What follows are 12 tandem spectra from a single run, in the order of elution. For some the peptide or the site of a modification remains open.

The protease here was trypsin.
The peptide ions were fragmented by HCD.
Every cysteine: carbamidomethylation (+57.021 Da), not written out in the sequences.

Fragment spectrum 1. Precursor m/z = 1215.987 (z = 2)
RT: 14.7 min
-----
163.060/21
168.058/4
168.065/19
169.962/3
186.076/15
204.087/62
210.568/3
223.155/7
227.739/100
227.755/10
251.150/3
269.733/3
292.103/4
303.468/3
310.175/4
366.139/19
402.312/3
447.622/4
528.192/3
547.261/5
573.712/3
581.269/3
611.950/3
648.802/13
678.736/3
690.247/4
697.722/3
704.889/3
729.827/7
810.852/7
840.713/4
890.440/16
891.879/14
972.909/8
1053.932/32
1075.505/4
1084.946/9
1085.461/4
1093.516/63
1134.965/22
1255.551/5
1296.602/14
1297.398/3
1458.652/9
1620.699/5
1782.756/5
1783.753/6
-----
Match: HIN[+1540.5285]ESYK (90%)
Calculated monoisotopic mass: 2429.9579 Da
Ion assignments:
Y1: 1093.516
HexNAc: 204.087
HexNAc-2H2O: 168.065
HexHexNAc: 366.139
Y0: 890.440
HexNAc-H2O: 186.076
Y5++: 891.879
Y2: 1296.602
Y2++: 648.802
Y3: 1458.652
Y3++: 729.827
Y4++: 810.852
a2: 223.155
Y5 isotope: 1783.753
Y1++: 547.261
Y4: 1620.699
Y5: 1782.756
y2: 310.175
b5: 581.269
Hex2HexNAc: 528.192
b2: 251.150

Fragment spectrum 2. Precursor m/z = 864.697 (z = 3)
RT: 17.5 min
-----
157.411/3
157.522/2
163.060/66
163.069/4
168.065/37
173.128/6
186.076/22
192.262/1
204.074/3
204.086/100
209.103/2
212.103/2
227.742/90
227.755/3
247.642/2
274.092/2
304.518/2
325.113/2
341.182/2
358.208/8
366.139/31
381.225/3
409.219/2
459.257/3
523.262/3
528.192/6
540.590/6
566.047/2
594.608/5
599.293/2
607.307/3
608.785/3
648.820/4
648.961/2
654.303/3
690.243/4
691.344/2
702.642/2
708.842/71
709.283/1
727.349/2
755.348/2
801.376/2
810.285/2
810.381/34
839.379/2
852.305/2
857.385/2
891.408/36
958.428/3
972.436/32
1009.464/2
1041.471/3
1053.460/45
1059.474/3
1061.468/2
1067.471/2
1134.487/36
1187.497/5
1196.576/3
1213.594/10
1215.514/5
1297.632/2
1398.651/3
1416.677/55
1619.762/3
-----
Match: SIAHN[+1378.4757]MTTPNK (90%)
Calculated monoisotopic mass: 2591.0678 Da
Ion assignments:
HexNAc: 204.086
Y1++: 708.842
Y1: 1416.677
Y5++: 1053.460
HexNAc-2H2O: 168.065
Y3++: 891.408
Y2++: 810.381
Y4++: 972.436
HexHexNAc: 366.139
HexNAc-H2O: 186.076
Y0: 1213.594
y3: 358.208
Hex2HexNAc: 528.192
a2: 173.128
Y2+++: 540.590
Y3+++: 594.608
y4: 459.257
b6: 654.303
b5: 523.262
a4: 381.225
Y0++: 607.307
Y2: 1619.762
Y5+++: 702.642
b4: 409.219
internal AH: 209.103
y3-NH3: 341.182
internal PN: 212.103
y6: 691.344
b7: 755.348
b8-NH3: 839.379

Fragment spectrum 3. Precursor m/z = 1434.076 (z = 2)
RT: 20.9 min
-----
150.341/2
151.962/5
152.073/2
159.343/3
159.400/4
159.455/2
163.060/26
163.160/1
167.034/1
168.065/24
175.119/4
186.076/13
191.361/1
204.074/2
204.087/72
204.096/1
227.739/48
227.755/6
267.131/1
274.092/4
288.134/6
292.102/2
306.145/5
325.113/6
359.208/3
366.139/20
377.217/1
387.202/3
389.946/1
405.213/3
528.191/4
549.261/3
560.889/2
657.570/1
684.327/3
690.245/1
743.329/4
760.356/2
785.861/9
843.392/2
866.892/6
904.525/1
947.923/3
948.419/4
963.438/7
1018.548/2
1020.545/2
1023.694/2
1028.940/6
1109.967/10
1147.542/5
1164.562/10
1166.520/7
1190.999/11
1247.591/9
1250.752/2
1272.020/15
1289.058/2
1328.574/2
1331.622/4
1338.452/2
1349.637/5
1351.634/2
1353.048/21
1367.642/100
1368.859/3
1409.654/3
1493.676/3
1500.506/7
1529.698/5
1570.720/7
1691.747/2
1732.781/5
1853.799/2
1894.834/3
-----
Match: FGTVPNGSTER carrying about 1703 Da of N-glycan of unsettled composition (90%)
Ion assignments:
Y1: 1367.642
HexNAc: 204.087
HexNAc-2H2O: 168.065
HexHexNAc: 366.139
HexNAc-H2O: 186.076
Y0: 1164.562
Y2++: 785.861
Y2: 1570.720
Y5++: 1028.940
b3-H2O: 288.134
Y3++: 866.892
b3: 306.145
Y3: 1732.781
Hex2HexNAc: 528.191
y1: 175.119
Y4++ isotope: 948.419
b8-NH3: 743.329
Y1++: 684.327
Y4: 1894.834
y5: 549.261
b4-H2O: 387.202
Y4++: 947.923
b4: 405.213
b8: 760.356
b9-H2O: 843.392
a4: 377.217

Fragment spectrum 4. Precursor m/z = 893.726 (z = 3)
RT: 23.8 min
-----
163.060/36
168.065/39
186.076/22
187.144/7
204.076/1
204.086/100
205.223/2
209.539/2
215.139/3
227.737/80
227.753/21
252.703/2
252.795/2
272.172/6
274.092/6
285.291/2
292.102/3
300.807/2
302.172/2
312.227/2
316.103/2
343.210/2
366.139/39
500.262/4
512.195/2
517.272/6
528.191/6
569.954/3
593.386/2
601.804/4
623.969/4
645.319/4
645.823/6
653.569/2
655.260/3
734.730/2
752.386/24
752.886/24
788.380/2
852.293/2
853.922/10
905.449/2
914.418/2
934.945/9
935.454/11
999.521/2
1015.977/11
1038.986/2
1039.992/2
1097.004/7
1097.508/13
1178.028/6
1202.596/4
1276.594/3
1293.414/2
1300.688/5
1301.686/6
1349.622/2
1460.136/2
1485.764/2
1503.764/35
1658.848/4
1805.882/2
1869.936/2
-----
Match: TLSPTGNISSAPR with an N-glycan of about 1378 Da, composition not settled (90%)
Ion assignments:
HexNAc: 204.086
HexHexNAc: 366.139
HexNAc-2H2O: 168.065
Y1: 1503.764
Y1++ isotope: 752.886
Y1++: 752.386
HexNAc-H2O: 186.076
Y5++ isotope: 1097.508
Y4++: 1015.977
Y3++ isotope: 935.454
Y2++: 853.922
Y3++: 934.945
a2: 187.144
Y5++: 1097.004
y5: 517.272
Hex2HexNAc: 528.191
y2: 272.172
Y0 isotope: 1301.686
Y0: 1300.688
b2: 215.139
y10: 999.521
y3: 343.210
b3: 302.172

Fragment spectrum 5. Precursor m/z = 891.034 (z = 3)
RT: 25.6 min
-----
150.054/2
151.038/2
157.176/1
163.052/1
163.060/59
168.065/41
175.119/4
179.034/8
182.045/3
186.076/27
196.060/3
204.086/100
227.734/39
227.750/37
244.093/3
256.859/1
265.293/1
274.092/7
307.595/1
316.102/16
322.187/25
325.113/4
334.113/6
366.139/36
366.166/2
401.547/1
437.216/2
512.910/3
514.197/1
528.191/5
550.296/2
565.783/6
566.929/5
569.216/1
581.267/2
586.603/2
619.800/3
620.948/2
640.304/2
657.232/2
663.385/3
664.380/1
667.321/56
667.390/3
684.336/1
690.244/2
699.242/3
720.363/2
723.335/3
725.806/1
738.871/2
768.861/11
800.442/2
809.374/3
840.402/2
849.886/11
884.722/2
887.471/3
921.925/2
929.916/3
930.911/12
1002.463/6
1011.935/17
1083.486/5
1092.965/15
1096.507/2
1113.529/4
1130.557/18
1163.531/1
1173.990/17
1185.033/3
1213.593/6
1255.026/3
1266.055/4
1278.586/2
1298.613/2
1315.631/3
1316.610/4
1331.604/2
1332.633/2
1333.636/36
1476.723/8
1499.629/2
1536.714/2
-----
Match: N[+1540.5285]ESHLIDFR (90%)
Calculated monoisotopic mass: 2670.0801 Da
Ion assignments:
HexNAc: 204.086
Y1++: 667.321
HexNAc-2H2O: 168.065
Y1: 1333.636
HexHexNAc: 366.139
HexNAc-H2O: 186.076
y2: 322.187
Y0: 1130.557
Y5++: 1011.935
Y4++: 930.911
Y3++: 849.886
Y2++: 768.861
Y0++: 565.783
Y3+++: 566.929
Hex2HexNAc: 528.191
y1: 175.119
b7: 809.374
y5: 663.385
y7: 887.471
Y2+++: 512.910
b2: 244.093
y6: 800.442
b5: 581.267
y4: 550.296
Y2: 1536.714
y3: 437.216
Y4+++: 620.948

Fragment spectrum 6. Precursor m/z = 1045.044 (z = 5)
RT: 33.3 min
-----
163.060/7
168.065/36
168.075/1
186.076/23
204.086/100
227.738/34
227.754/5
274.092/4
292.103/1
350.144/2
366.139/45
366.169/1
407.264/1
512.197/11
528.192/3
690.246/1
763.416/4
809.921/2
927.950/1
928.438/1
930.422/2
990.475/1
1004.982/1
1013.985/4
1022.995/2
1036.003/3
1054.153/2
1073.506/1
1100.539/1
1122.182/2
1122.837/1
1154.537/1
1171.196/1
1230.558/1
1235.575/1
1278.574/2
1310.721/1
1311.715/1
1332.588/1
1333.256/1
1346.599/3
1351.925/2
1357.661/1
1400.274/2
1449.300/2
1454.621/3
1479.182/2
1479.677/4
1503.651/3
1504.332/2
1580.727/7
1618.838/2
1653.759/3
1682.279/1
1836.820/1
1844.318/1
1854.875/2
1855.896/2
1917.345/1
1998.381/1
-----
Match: not identified

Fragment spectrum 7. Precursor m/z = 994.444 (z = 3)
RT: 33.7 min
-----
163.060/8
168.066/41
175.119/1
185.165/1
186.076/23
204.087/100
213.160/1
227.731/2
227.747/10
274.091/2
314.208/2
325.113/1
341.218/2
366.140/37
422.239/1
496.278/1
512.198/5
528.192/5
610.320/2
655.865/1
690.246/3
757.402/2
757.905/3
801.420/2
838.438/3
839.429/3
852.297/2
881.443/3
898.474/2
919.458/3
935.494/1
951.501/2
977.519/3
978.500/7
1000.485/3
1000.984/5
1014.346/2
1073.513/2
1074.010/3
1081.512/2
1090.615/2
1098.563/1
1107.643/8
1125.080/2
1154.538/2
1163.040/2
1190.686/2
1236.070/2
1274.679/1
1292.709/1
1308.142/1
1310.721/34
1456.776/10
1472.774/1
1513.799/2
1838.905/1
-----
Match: VLTLANFTTK, glycosylated (about 1874 Da of glycan, composition uncertain) (90%)
Ion assignments:
HexNAc: 204.087
HexNAc-2H2O: 168.066
HexHexNAc: 366.140
Y1: 1310.721
HexNAc-H2O: 186.076
Y1+Fuc: 1456.776
Y0: 1107.643
Hex2HexNAc: 528.192
HexHexNAcFuc: 512.198
Y5++ isotope: 1000.984
Y5++: 1000.485
Y4++: 919.458
Y3++: 838.438
Y2++ isotope: 757.905
Y2: 1513.799
Y2++: 757.402
y5: 610.320
b3: 314.208
b2: 213.160
a2: 185.165
y4: 496.278
Y1++: 655.865

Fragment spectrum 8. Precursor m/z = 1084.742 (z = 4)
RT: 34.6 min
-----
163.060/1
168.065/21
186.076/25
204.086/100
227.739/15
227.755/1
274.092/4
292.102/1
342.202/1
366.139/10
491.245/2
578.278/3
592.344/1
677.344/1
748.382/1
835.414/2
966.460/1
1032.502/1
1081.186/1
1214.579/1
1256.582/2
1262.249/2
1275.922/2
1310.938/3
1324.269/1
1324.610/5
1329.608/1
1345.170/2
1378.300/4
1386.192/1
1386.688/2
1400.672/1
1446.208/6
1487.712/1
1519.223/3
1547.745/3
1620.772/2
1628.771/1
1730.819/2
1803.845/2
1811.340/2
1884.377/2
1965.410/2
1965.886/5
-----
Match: DIILHSTGHNISSVTFMSAVSSQEK carrying about 1648 Da of N-glycan of unsettled composition (90%)
Ion assignments:
HexNAc: 204.086
HexNAc-H2O: 186.076
HexNAc-2H2O: 168.065
HexHexNAc: 366.139
Y1++: 1446.208
Y1+Fuc++: 1519.223
y5: 578.278
Y2++: 1547.745
Y2+Fuc++: 1620.772
y8: 835.414
y4: 491.245
y6: 677.344
y7: 748.382
y11: 1214.579
y14: 1487.712
b3: 342.202
y13: 1400.672
Y3++: 1628.771
b5: 592.344
y9: 966.460

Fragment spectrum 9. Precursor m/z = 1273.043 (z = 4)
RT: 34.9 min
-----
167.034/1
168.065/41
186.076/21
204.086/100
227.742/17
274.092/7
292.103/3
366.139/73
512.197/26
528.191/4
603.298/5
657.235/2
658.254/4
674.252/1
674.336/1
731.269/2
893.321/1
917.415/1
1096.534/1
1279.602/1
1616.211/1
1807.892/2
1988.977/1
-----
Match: unassigned

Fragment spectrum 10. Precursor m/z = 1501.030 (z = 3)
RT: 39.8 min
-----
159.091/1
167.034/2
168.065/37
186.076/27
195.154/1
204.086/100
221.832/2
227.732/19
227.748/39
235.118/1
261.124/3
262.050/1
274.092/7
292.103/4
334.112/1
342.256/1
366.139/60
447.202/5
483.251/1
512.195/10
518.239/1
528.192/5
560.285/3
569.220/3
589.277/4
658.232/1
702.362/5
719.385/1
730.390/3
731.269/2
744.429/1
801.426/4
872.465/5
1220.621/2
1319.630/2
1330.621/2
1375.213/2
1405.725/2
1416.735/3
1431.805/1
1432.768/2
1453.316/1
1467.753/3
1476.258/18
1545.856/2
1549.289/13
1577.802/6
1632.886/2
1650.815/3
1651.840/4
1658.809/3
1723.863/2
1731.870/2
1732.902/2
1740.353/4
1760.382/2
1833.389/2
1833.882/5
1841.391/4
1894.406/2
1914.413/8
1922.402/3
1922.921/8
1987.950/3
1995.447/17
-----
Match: AAPYWIVAPHNLVLSPGENGTLICR with an N-glycan of about 1753 Da, composition not settled (90%)
Ion assignments:
HexNAc: 204.086
HexHexNAc: 366.139
HexNAc-2H2O: 168.065
HexNAc-H2O: 186.076
Y1++: 1476.258
Y1+Fuc++: 1549.289
HexHexNAcFuc: 512.195
Y2++: 1577.802
internal PYW: 447.202
b6: 702.362
Hex2HexNAc: 528.192
b8: 872.465
b5: 589.277
b7: 801.426
Y2+Fuc++: 1650.815
internal PYWI: 560.285
Y3++: 1658.809
internal PYWIVA: 730.390
internal PY: 261.124
b13: 1432.768
b14: 1545.856
b15: 1632.886
b11: 1220.621
imm(W): 159.091
internal APYW: 518.239
y6: 719.385
internal PH: 235.118

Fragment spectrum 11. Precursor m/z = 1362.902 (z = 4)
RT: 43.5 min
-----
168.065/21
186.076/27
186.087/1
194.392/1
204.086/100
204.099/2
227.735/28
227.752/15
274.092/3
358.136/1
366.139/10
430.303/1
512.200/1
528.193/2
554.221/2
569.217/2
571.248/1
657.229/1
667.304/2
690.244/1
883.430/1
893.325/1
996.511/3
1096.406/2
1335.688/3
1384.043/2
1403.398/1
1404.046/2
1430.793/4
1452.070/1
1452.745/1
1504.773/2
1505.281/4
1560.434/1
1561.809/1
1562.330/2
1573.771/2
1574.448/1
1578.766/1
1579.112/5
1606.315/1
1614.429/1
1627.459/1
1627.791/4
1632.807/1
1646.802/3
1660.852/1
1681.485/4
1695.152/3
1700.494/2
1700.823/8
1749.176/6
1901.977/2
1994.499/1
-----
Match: no peptide assigned

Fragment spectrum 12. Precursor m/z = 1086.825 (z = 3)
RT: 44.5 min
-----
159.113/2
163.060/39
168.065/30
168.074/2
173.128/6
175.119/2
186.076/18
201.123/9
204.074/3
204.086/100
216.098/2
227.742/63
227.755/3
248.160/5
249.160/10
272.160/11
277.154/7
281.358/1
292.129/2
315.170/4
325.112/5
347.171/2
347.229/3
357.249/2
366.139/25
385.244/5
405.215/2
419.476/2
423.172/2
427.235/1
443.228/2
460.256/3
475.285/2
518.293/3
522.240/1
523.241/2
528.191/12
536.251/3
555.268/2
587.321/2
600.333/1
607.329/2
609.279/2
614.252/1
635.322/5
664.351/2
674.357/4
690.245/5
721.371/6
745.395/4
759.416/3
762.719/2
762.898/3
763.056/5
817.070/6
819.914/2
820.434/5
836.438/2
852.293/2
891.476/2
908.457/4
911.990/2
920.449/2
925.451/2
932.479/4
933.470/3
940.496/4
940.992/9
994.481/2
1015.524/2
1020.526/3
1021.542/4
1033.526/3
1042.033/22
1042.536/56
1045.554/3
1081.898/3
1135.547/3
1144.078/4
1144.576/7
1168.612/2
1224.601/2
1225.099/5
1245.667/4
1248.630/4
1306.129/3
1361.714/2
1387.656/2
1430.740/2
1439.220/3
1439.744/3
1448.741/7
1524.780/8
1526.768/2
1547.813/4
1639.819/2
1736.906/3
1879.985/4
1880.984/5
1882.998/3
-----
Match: IYAGMVSLLDEAVGN[+1378.4757]VTK (90%)
Calculated monoisotopic mass: 3257.4518 Da
Ion assignments:
HexNAc: 204.086
HexNAc-2H2O: 168.065
HexHexNAc: 366.139
Y1++: 1042.033
HexNAc-H2O: 186.076
Hex2HexNAc: 528.191
a2: 249.160
Y0++ isotope: 940.992
internal SL: 201.123
b2: 277.154
internal SL-CO: 173.128
Y3++ isotope: 1225.099
Y0 isotope: 1880.984
b6: 635.322
y2: 248.160
Y2+++ isotope: 763.056
Y0++: 940.496
y12: 1245.667
Y0: 1879.985
b5: 536.251
y5: 518.293
y10: 1045.554
y3: 347.229
Y2+++: 762.719
Y3++: 1224.601
internal YAGM: 423.172
internal YAG: 292.129
a6: 607.329
b4: 405.215
y6-NH3: 600.333